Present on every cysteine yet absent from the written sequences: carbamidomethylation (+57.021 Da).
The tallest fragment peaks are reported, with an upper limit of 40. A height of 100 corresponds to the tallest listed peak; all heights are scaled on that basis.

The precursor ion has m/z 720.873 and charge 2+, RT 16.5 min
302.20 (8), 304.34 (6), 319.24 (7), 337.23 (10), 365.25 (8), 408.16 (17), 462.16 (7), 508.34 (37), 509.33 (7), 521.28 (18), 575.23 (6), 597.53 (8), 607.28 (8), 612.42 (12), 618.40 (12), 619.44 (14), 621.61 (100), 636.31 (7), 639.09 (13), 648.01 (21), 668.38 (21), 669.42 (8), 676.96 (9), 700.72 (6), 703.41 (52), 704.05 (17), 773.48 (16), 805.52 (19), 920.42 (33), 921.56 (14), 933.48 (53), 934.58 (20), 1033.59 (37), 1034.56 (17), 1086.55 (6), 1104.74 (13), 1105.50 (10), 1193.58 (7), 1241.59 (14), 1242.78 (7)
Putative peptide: AQHALFHQPYTK (confidence 0.99)
Formula: C67H97N19O17
Calculated mass: 1439.7310 Da
Intensity explained: 79%
Bond coverage: 9 of 11
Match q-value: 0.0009
Precursor neutral mass: 1439.731 Da
What each peak is:
- 621.61: y10^2
- 933.48: b8
- 1033.59: y8
- 508.34: y4
- 920.42: y7
- 668.38: b6
- 648.01: b11^2
- 934.58: b8 isotope
- 805.52: b7
- 521.28: b5
- 408.16: b4
- 1034.56: y8 isotope
- 773.48: y6
- 619.44: y5-NH3
- 1241.59: y10
- 921.56: y7 isotope
- 1104.74: y9
- 612.42: y10-H2O^2
- 618.40: y5-H2O
- 337.23: b3
- 597.53: b10^2
- 669.42: b6 isotope
- 1242.78: y10 isotope
- 509.33: y4 isotope
- 636.31: y5
- 1193.58: b10
- 319.24: b3-H2O
- 1086.55: y9-H2O

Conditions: Recorded for this sample: organism: Thraustochytrium sp; strain: ATCC 26185; material: cells; treatment: NaCl 0 g/L. Protease used: trypsin. Tandem mass spectra were obtained by CID. MS2 resolution: low (0.5 m/z tolerance).